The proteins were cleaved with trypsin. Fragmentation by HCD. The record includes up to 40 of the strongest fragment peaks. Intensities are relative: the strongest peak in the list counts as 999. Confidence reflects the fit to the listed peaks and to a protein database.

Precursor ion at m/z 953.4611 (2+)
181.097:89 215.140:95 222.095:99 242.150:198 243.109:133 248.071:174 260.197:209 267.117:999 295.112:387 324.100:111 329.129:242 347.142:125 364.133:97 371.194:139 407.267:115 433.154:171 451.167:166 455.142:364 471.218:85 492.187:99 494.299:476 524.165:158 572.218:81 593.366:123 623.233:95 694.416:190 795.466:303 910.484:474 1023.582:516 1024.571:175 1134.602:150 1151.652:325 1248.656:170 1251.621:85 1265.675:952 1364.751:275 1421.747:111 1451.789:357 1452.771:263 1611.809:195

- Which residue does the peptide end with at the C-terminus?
  Lysine, K.

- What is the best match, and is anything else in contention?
  * MYC[Carbamidomethyl]SVNQLDTTVSFIK (very strong, 99%)

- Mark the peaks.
  int QL at 242.150 | int NQ at 243.109 | int C[Carbamidomethyl]S at 248.071 | y(2) at 260.197 | a(2) at 267.117 | b(2) at 295.112 | int YC[Carbamidomethyl] at 324.100 | int C[Carbamidomethyl]SV-H2O at 329.129 | int C[Carbamidomethyl]SV at 347.142 | y(3) at 407.267 | b(3) at 455.142 | int NQLD at 471.218 | y(4) at 494.299 | b(4)-H2O at 524.165 | y(5) at 593.366 | b(5)-H2O at 623.233 | y(6) at 694.416 | y(7) at 795.466 | y(8) at 910.484 | y(9) at 1023.582 | y(10)-NH3 at 1134.602 | y(10) at 1151.652 | y(11)-NH3 at 1248.656 | y(11) at 1265.675 | y(12) at 1364.751 | y(13) at 1451.789 | y(14) at 1611.809